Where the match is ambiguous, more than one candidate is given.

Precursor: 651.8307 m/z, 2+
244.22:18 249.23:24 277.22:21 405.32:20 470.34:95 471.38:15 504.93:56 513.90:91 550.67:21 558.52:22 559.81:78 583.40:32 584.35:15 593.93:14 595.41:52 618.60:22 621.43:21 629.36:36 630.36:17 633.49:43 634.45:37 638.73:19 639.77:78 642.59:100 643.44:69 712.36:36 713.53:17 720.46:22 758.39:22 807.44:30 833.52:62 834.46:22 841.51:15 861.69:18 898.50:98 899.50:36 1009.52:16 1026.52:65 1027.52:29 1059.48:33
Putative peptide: IYQGEELPEPK, 99%
Calculated mass: 1301.6503 Da | Precursor error: -2.7 ppm | Cleavages seen: 8 of 10 | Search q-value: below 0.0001 | Measured neutral mass: 1301.647 Da
Annotation:
* 244.22 = y2+
* 249.23 = a2+
* 277.22 = b2+
* 405.32 = b3+
* 470.34 = y4+
* 471.38 = y4+ isotope
* 513.90 = y9++
* 583.40 = y5+
* 584.35 = y5+ isotope
* 595.41 = y10++
* 642.59 = prec-H2O++
* 712.36 = y6+
* 713.53 = y6+ isotope
* 720.46 = b6+
* 833.52 = b7+
* 834.46 = b7+ isotope
* 841.51 = y7+
* 898.50 = y8+
* 899.50 = y8+ isotope
* 1009.52 = y9-NH3+
* 1026.52 = y9+
* 1027.52 = y9+ isotope
* 1059.48 = b9+

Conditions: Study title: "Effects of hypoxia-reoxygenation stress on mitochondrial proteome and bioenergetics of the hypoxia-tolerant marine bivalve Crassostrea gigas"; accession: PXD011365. The sample derives from Magallana gigas. Experimental condition: material: gill mitochondria; extract: phosphoprotein-enriched mitochondrial proteins. The digestion used trypsin. MS2 resolution: low (0.5 m/z tolerance).